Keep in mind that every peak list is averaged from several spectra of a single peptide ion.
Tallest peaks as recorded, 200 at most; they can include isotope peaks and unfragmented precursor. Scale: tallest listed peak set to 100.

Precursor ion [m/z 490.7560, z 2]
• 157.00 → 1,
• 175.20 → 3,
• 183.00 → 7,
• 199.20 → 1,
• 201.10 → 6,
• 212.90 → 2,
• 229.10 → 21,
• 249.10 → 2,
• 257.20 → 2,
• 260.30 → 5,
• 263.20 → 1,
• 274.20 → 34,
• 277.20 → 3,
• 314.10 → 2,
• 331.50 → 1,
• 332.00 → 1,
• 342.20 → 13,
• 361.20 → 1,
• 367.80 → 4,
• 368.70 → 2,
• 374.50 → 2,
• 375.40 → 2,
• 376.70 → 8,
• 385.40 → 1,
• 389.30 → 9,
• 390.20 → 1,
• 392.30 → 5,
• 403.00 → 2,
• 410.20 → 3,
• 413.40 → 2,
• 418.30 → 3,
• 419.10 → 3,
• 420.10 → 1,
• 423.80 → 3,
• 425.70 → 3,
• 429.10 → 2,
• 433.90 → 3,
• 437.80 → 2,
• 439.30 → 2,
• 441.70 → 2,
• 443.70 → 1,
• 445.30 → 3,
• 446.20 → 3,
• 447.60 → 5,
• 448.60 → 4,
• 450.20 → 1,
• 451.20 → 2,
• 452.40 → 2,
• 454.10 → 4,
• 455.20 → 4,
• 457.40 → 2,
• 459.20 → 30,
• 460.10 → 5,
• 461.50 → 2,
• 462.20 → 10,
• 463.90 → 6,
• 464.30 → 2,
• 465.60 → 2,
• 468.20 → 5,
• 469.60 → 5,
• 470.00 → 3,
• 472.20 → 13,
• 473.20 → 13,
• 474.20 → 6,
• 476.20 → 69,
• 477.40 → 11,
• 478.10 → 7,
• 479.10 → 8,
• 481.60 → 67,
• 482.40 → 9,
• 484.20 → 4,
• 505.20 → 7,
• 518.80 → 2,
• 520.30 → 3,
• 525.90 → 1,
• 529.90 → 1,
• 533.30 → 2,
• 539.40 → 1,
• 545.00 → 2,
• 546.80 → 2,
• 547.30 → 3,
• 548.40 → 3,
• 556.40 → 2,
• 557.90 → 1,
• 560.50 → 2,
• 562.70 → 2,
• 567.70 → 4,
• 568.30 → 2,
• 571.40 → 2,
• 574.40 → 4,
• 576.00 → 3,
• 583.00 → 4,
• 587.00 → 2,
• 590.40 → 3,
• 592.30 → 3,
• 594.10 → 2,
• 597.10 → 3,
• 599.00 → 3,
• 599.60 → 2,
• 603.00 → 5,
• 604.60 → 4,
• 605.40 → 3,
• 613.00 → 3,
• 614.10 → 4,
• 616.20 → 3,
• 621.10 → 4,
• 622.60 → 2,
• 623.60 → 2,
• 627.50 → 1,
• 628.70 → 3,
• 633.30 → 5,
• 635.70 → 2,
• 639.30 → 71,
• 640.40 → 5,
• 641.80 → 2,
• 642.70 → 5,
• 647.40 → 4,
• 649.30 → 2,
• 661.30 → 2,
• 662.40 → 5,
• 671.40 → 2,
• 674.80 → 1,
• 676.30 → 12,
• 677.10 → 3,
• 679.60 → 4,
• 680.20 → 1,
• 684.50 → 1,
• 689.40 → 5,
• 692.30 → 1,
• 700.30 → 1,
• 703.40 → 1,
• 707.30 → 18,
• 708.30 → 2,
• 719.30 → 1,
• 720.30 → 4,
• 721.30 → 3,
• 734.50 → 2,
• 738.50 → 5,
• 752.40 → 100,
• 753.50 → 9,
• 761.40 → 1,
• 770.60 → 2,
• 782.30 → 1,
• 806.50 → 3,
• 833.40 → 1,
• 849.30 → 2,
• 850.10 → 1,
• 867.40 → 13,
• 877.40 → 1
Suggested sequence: IDLYSDVR
Certainty: 0.99
Close rivals: n/a
Share of listed intensity explained: 57%
Bonds covered: 7 of 7
Explained peaks: y1 = 175.20 | a2 = 201.10 | b2 = 229.10 | y2 = 274.20 | b3 = 342.20 | y6(2+) = 376.70 | y3 = 389.30 | y3 isotope = 390.20 | y4-17 = 459.20 | y4-17 isotope = 460.10 | y4 = 476.20 | y4 isotope = 477.40 | prec-18(2+) = 481.60 | b4 = 505.20 | b5 = 592.30 | y5 = 639.30 | y5 isotope = 640.40 | b6 = 707.30 | b6 isotope = 708.30 | y6 = 752.40 | y6 isotope = 753.50 | y7 = 867.40

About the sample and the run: Sample species: Schizosaccharomyces pombe. Fragmentation was done with CID. Fragment masses are of low resolution, good to about 0.5 m/z.